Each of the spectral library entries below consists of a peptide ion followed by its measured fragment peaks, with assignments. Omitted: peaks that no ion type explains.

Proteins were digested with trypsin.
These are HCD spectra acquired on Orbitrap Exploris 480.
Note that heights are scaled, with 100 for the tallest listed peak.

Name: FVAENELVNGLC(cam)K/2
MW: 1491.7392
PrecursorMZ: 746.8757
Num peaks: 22
120.0808 68 F immonium
129.1022 34 y1-18
143.1178 9 int VA-28
147.1126 12 y1
171.1128 7 int VA
201.0867 11 int AE
219.1490 100 a2
244.0911 9 int EN
247.1421 53 b2
307.1434 20 y2
315.1302 5 int AEN
318.1816 16 b3
447.2256 6 b4
477.2490 15 y4
591.2939 37 y5
690.3611 33 y6
803.4467 27 y7
932.4875 13 y8
1046.5316 28 y9
1175.5745 22 y10
1229.5905 8 y11-17
1246.6121 60 y11
Reliability: 99%